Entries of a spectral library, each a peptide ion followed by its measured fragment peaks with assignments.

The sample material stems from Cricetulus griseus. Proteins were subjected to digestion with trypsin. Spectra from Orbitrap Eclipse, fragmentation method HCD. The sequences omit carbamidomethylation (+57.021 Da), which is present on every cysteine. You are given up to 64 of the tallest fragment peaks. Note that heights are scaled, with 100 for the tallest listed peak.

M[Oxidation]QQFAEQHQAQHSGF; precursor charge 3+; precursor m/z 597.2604
165.069 64
166.086 27 y1
175.119 20
212.104 16 b2-CH4SO
240.097 17
258.144 13
276.100 34 b2
278.076 16
304.166 22
310.139 13 y3
337.184 17
340.162 12 b3-CH4SO
352.199 18
369.224 35
404.160 16 b3
411.212 16
447.198 27 y4
456.211 16 y8^2+
482.308 100
499.892 18
500.223 18
501.267 71
511.232 12 y9-H2O^2+
511.730 14 y9-NH3^2+
520.241 12 y9^2+
533.277 24
540.785 13
570.255 13
575.753 22 y10-H2O^2+
575.930 13 prec-CH4SO^3+
576.264 36
584.764 16 y10^2+
585.584 12
586.255 12
588.281 40
591.957 18
600.336 21
611.277 17 y11-H2O^2+
620.280 35 y11^2+
624.291 14
638.290 14
646.292 23 y6
685.297 15 y12-NH3^2+
685.807 12
693.813 48 y12^2+
702.327 35
729.374 24
741.326 19
744.877 19
749.333 41 y13-NH3^2+
757.339 18 y7-NH3
757.845 21 y13^2+
758.344 26 y13^2+ M+1
758.869 26
774.348 16 y7
788.389 13
813.355 17 y14-NH3^2+
821.413 38
822.892 36
892.446 17
911.409 18 y8
929.461 13
947.401 14
948.389 13
Estimated probability: 0.99